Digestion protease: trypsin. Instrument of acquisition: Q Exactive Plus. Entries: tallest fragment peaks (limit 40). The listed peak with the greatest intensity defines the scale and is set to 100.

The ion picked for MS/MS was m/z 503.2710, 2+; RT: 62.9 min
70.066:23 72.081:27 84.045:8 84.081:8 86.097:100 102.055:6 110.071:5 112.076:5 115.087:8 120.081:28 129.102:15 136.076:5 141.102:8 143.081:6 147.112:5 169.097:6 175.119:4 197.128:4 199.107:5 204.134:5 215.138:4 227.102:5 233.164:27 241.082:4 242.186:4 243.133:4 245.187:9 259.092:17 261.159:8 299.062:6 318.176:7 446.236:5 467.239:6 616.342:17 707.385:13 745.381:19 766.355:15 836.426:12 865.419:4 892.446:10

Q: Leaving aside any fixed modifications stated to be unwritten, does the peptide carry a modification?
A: No, there is none to report.

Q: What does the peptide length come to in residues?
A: Its length is 9 residues.

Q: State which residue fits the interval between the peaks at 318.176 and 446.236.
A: For a gap of 128.060, the match is glutamine (Q), with residue mass 128.059.

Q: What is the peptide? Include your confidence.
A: IFEGLQGNK (confidence 0.99)

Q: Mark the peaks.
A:
* 84.045 = imm(E-H2O)
* 84.081 = imm(K-NH3)
* 86.097 = imm(L/I)
* 102.055 = imm(E)
* 120.081 = imm(F)
* 129.102 = y(1)-H2O
* 147.112 = y(1)
* 233.164 = a(2)
* 261.159 = b(2)
* 318.176 = y(3)
* 446.236 = y(4)
* 616.342 = y(6)
* 745.381 = b(7)
* 892.446 = y(8)

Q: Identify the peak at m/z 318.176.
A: The signal at m/z 318.176 is annotated y(3): the last 3 residues (GNK), charge 1+.

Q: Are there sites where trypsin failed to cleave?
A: It has none.

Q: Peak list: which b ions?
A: b2 and b7.